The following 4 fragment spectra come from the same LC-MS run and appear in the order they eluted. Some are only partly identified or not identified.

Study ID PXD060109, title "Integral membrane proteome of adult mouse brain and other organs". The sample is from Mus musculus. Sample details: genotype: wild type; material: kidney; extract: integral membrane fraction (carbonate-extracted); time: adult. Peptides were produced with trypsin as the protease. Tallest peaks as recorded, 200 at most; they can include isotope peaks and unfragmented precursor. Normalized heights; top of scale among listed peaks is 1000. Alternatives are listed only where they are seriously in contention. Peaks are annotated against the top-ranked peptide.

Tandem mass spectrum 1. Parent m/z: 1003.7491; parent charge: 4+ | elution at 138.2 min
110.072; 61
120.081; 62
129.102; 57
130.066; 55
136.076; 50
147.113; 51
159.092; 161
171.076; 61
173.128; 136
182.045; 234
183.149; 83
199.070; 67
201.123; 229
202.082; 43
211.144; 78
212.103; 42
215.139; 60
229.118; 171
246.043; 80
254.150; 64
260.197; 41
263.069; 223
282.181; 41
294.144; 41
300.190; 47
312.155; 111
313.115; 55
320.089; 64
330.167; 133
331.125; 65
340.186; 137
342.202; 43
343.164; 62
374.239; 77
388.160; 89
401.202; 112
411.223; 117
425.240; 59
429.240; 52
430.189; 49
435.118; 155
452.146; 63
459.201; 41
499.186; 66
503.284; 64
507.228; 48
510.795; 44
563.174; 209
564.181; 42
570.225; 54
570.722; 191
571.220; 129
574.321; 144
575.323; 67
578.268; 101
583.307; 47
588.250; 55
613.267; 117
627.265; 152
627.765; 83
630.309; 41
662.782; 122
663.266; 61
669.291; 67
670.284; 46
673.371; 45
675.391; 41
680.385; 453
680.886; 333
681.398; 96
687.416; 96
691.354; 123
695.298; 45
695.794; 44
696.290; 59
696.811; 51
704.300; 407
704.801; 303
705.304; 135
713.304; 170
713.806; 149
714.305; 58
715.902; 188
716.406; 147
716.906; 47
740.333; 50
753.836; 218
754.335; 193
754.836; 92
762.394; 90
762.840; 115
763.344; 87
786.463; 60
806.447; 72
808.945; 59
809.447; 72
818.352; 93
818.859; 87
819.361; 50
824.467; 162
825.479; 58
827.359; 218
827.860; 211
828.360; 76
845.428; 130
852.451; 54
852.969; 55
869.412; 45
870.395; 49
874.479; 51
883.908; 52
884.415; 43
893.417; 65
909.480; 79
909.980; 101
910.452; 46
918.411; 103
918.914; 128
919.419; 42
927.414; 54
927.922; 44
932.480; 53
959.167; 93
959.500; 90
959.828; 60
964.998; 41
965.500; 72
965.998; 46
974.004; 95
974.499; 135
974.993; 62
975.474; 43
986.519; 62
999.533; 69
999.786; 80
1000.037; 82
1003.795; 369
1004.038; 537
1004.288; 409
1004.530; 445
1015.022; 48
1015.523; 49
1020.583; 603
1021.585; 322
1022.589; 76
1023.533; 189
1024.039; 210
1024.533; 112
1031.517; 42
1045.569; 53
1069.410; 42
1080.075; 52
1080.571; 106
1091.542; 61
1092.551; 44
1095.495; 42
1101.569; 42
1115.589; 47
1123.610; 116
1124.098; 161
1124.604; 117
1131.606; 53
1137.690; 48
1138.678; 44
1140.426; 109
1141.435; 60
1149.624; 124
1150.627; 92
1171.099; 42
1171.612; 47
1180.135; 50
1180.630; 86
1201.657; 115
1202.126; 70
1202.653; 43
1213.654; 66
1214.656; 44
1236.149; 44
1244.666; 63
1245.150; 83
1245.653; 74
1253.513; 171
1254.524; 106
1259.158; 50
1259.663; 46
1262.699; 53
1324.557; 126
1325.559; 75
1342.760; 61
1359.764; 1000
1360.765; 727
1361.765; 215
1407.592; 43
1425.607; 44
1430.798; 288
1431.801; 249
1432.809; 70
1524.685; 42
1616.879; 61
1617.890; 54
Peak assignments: {"147.113": "y1 +K", "260.197": "y2 +L", "374.239": "y3 +N", "503.284": "y4 +E", "574.321": "y5 +A", "824.467": "y7 +HL", "1020.583": "y9 +PV", "510.795": "y9 2+", "1149.624": "y10 +E", "1262.699": "y11 +L", "1359.764": "y12 +P", "680.385": "y12 2+", "1430.798": "y13 +A", "715.902": "y13 2+", "1616.879": "y14 +W", "808.945": "y14 2+", "852.451": "y15 2+ +S", "909.480": "y16 2+ +N", "974.004": "y17 2+ +E", "1023.533": "y18 2+ +V", "1080.075": "y19 2+ +I", "1180.135": "y21 2+ +IS", "1244.666": "y22 2+ +E", "974.993": "y36 4+", "263.069": "b2 +DM[Oxidation]", "320.089": "b3 +G", "435.118": "b4 +D", "563.174": "b5 +Q", "1069.410": "b10", "1140.426": "b11 +A", "570.722": "b11 2+", "1253.513": "b12 +I", "627.265": "b12 2+", "1324.557": "b13 +A", "662.782": "b13 2+", "1425.607": "b14 +T", "713.304": "b14 2+", "1524.685": "b15 +V", "762.840": "b15 2+", "827.359": "b16 2+ +E", "883.908": "b17 2+ +I", "927.414": "b18 2+ +S", "129.102": "y1-H2O", "806.447": "y7-H2O", "1131.606": "y10-H2O", "964.998": "y17-H2O 2+", "965.500": "y17-NH3 2+", "1015.022": "y18-NH3 2+", "1236.149": "y22-NH3 2+", "199.070": "b2-CH4SO", "1407.592": "b14-H2O", "704.300": "b14-H2O 2+", "753.836": "b15-H2O 2+", "818.352": "b16-H2O 2+", "918.411": "b18-H2O 2+", "918.914": "b18-NH3 2+", "173.128": "TV-CO internal", "183.149": "PL-CO internal", "201.123": "TV internal", "202.082": "NS internal", "211.144": "PL internal", "229.118": "VE internal", "282.181": "APL internal", "300.190": "SIV internal", "312.155": "TVE-H2O internal", "313.115": "ENS-H2O internal", "330.167": "TVE internal", "331.125": "ENS internal", "340.186": "PLE internal", "342.202": "VEI internal", "388.160": "NSW internal", "401.202": "ATVE internal", "411.223": "APLE internal", "430.189": "VENS internal", "459.201": "NSWA internal", "507.228": "PSGHQ internal", "578.268": "PSGHQA internal", "673.371": "PLEPVH internal", "110.072": "H immonium", "159.092": "W immonium", "564.181": "b5 iso1", "571.220": "b11 2+ iso1", "575.323": "y5 iso1", "627.765": "b12 2+ iso1", "680.886": "y12 2+ iso1", "704.801": "b14-H2O 2+ iso1", "705.304": "b14-H2O 2+ iso2", "713.806": "b14 2+ iso1", "714.305": "b14 2+ iso2", "716.406": "y13 2+ iso1", "716.906": "y13 2+ iso2", "754.335": "b15-H2O 2+ iso1", "754.836": "b15-H2O 2+ iso2", "763.344": "b15 2+ iso1", "809.447": "y14 2+ iso1", "818.859": "b16-H2O 2+ iso1", "819.361": "b16-H2O 2+ iso2", "827.860": "b16 2+ iso1", "828.360": "b16 2+ iso2", "884.415": "b17 2+ iso1", "909.980": "y16 2+ iso1", "919.419": "b18-NH3 2+ iso1", "927.922": "b18 2+ iso1", "965.998": "y17-NH3 2+ iso1", "974.499": "y17 2+ iso1", "1015.523": "y18-NH3 2+ iso1", "1021.585": "y9 iso1", "1022.589": "y9 iso2", "1024.039": "y18 2+ iso1", "1024.533": "y18 2+ iso2", "1080.571": "y19 2+ iso1", "1141.435": "b11 iso1", "1150.627": "y10 iso1", "1180.630": "y21 2+ iso1", "1254.524": "b12 iso1", "1325.559": "b13 iso1", "1360.765": "y12 iso1", "1361.765": "y12 iso2", "1431.801": "y13 iso1", "1432.809": "y13 iso2", "1617.890": "y14 iso1"}
Top candidate: DM[Oxidation]GDQPSGHQAIATVEISIVENSWAPLEPVHLAENLK
ID confidence: confident
Modifications: oxidation on M2; Precursor error: -0.3 ppm; Intensity explained: 69%; Organism: Mus musculus; Order not fixed by the main ion series: P6-Q10, P29-V30, H31-L32

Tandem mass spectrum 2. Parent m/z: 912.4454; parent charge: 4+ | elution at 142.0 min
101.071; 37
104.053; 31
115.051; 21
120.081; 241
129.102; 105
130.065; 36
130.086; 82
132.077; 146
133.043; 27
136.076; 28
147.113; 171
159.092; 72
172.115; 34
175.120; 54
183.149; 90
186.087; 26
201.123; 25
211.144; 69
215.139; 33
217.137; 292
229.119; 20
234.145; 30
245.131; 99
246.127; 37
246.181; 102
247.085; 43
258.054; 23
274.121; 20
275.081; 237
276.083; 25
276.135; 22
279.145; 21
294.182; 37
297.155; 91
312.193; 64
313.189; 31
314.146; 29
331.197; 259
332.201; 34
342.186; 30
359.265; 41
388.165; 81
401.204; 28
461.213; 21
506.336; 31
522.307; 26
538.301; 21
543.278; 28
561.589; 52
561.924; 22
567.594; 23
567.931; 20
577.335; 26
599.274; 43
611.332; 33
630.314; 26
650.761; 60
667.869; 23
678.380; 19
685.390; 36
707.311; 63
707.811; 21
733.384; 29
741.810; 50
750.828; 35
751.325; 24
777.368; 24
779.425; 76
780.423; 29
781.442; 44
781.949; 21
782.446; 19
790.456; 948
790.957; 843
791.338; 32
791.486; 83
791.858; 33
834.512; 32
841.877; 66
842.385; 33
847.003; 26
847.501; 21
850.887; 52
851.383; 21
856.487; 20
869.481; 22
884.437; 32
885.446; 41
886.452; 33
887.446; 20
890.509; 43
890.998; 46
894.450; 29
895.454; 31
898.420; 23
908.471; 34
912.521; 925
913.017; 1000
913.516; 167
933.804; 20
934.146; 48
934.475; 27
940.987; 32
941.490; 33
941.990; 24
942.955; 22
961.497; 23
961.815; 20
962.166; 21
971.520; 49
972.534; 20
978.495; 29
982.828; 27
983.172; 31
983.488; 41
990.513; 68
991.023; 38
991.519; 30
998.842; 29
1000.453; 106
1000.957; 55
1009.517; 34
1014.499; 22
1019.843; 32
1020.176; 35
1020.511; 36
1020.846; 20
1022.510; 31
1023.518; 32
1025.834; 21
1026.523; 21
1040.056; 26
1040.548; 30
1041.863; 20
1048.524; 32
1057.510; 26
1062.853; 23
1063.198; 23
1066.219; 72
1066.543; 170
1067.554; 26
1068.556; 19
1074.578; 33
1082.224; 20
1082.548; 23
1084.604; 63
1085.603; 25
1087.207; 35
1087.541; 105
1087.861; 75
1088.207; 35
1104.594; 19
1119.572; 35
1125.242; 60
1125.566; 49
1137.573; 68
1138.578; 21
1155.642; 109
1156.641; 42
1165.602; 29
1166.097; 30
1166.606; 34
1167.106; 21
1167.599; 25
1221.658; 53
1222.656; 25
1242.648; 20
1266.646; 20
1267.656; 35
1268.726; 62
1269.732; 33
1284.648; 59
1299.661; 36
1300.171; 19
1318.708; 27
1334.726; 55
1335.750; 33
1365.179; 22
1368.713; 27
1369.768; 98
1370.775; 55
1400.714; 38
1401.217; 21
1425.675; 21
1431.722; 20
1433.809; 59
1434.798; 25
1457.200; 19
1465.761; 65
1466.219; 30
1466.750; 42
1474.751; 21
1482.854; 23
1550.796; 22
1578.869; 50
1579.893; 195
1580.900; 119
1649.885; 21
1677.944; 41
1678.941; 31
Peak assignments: {"147.113": "y1 +K", "234.145": "y2 +S", "331.197": "y3 +P", "543.278": "y5 +PD", "630.314": "y6 +S", "940.987": "y16 2+", "990.513": "y17 2+ +V", "1040.056": "y18 2+ +V", "933.804": "y24 3+", "982.828": "y25 3+ +F", "1087.207": "y28 3+ +GQQ", "275.081": "b2 +NC[Carbamidomethyl]", "388.165": "b3 +I", "129.102": "y1-H2O", "130.086": "y1-NH3", "313.189": "y3-H2O", "258.054": "b2-NH3", "247.085": "a2", "101.071": "Q immonium", "104.053": "M immonium", "120.081": "F immonium", "133.043": "C(cam) immonium", "276.083": "b2 iso1", "332.201": "y3 iso1", "934.146": "y24 3+ iso1", "934.475": "y24 3+ iso2", "941.490": "y16 2+ iso1", "941.990": "y16 2+ iso2", "991.023": "y17 2+ iso1", "991.519": "y17 2+ iso2", "1087.541": "y28 3+ iso1"}
Top candidate: NC[Carbamidomethyl]IGQQFAM[Oxidation]NEMKVVTALC[Carbamidomethyl]LLRFEFSPDPSK
ID confidence: possible
Other possibilities: NC[Carbamidomethyl]IGQQFAMNEM[Oxidation]KVVTALC[Carbamidomethyl]LLRFEFSPDPSK, possible
Organism: Mus musculus
Apparently also in the isolation window: LHQATWGGWSWEC[Carbamidomethyl]LQDWASFLR (3+), giving y1 175.120, y4 522.307, y6 779.425, y7 894.450, y8 1022.510

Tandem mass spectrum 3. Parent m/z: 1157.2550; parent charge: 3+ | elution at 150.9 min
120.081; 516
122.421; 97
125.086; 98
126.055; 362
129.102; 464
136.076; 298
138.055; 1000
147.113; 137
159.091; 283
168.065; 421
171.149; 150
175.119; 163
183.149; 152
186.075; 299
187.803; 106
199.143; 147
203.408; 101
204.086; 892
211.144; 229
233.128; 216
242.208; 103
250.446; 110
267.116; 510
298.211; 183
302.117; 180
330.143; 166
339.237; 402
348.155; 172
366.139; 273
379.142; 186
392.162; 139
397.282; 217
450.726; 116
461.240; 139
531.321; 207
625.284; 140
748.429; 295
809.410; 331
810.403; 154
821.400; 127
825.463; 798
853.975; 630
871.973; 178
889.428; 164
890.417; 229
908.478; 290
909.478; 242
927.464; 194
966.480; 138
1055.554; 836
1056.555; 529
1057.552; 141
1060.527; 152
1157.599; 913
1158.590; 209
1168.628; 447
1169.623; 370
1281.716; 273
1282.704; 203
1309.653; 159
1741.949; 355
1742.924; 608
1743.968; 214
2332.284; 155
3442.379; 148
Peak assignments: {"147.113": "y1 +K", "531.321": "y4 +EVR", "809.410": "y6 +YD", "908.478": "y7 +V", "1055.554": "y8 +F", "1168.628": "y9 +I", "1281.716": "y10 +L", "1741.949": "y14", "392.162": "b3 +MYP", "129.102": "y1-H2O", "267.116": "a2", "330.143": "PYS-H2O internal", "339.237": "PLK internal", "348.155": "PYS internal", "379.142": "FC[Carbamidomethyl]A internal", "461.240": "PYSL internal", "120.081": "F immonium", "136.076": "Y immonium", "159.091": "W immonium", "909.478": "y7 iso1", "1056.555": "y8 iso1", "1057.552": "y8 iso2", "1169.623": "y9 iso1"}
Top candidate: MYPLKPTWWFC[Carbamidomethyl]AFPYSLLIFVYDEVRK
ID confidence: probable
Modifications: carbamidomethylation on C11; Precursor error: -0.3 ppm; Intensity explained: 39%; Organism: Mus musculus; Order not fixed by the main ion series: M1-P3, L4-F13, P14-L17, Y22-D23, E24-R26

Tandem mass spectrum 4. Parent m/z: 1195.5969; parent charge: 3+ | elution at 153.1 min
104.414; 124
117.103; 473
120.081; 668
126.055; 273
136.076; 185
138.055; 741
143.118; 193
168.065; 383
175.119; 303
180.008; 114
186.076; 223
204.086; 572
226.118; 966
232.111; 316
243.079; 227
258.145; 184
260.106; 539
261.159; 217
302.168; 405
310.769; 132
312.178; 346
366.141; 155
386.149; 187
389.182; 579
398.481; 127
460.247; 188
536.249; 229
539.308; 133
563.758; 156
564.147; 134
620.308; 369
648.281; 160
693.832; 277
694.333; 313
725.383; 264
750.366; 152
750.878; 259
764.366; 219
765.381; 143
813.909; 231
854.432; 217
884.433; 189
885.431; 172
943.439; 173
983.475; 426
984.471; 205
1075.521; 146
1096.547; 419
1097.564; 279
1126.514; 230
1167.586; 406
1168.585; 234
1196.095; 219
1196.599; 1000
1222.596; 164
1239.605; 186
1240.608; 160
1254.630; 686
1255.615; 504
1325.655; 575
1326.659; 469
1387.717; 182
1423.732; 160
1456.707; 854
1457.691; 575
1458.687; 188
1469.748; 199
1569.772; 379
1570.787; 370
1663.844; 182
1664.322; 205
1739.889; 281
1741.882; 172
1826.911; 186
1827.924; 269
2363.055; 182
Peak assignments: {"175.119": "y1 +R", "312.178": "y2 +H", "539.308": "y4 +NL", "725.383": "y5 +W", "854.432": "y6 +E", "983.475": "y7 +E", "1096.547": "y8 +I", "1167.586": "y9 +A", "1254.630": "y10 +S", "1325.655": "y11 +A", "1456.707": "y12 +M", "1569.772": "y13 +I", "1739.889": "y15 +GL", "1826.911": "y16 +S", "260.106": "b2 +VC[Carbamidomethyl]", "648.281": "b5 +PQY", "232.111": "a2", "258.145": "LSG internal", "386.149": "C[Carbamidomethyl]PQ internal", "389.182": "PQY internal", "536.249": "PQYF internal", "764.366": "PQYFLD internal", "120.081": "F immonium", "136.076": "Y immonium", "984.471": "y7 iso1", "1168.585": "y9 iso1", "1326.659": "y11 iso1", "1570.787": "y13 iso1", "1827.924": "y16 iso1"}
Top candidate: VC[Carbamidomethyl]PQYFLDTNFLFLSGLIMASAIEEWNLHR
ID confidence: confident
Modifications: carbamidomethylation on C2; Precursor error: +1.6 ppm; Intensity explained: 44%; Organism: Mus musculus; Order not fixed by the main ion series: V1-C2, P3-Y5, F6-L14, G16-L17, N27-L28